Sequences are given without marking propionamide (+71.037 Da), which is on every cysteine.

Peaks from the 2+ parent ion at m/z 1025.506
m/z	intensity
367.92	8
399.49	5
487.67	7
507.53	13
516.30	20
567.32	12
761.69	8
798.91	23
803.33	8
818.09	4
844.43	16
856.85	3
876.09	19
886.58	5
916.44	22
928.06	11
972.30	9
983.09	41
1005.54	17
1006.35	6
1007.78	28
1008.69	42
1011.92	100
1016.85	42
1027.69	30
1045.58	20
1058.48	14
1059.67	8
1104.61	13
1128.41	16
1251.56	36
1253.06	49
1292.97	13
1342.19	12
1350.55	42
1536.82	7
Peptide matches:
- ELASLADVFVEDAFGSSHR, probability 0.90
Modified residues: none
Elemental formula: C90H136N24O31
Share of listed intensity explained: 31%
Protein match: Phosphoglycerate kinase (pgk, A0A4V1GMC8)
Location: 135-153
Species: Eubacterium maltosivorans
Precursor neutral mass: 2048.997 Da
Order not shown by the fragments: E1-D7, E11-S16, S17-R19
Fragment assignments:
367.92	8	n/a
399.49	5	y3
487.67	7	n/a
507.53	13	n/a
516.30	20	n/a
567.32	12	b6-H2O
761.69	8	n/a
798.91	23	n/a
803.33	8	n/a
818.09	4	n/a
844.43	16	n/a
856.85	3	n/a
876.09	19	n/a
886.58	5	n/a
916.44	22	n/a
928.06	11	n/a
972.30	9	n/a
983.09	41	n/a
1005.54	17	y9
1006.35	6	y9 M+1
1007.78	28	n/a
1008.69	42	n/a
1011.92	100	n/a
1016.85	42	precursor-H2O²⁺
1027.69	30	b10-H2O
1045.58	20	b10
1058.48	14	n/a
1059.67	8	n/a
1104.61	13	y10
1128.41	16	n/a
1251.56	36	y11
1253.06	49	n/a
1292.97	13	n/a
1342.19	12	n/a
1350.55	42	y12
1536.82	7	n/a

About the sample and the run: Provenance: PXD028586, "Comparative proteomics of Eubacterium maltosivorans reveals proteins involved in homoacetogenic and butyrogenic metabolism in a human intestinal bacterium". Taxonomy: Eubacterium maltosivorans. Conditions of this sample: material: cells; time: late exponential phase. Protein cleavage by trypsin. How were the spectra acquired? On LTQ Orbitrap, using CID. Expect fragment mass errors of up to 0.5 m/z.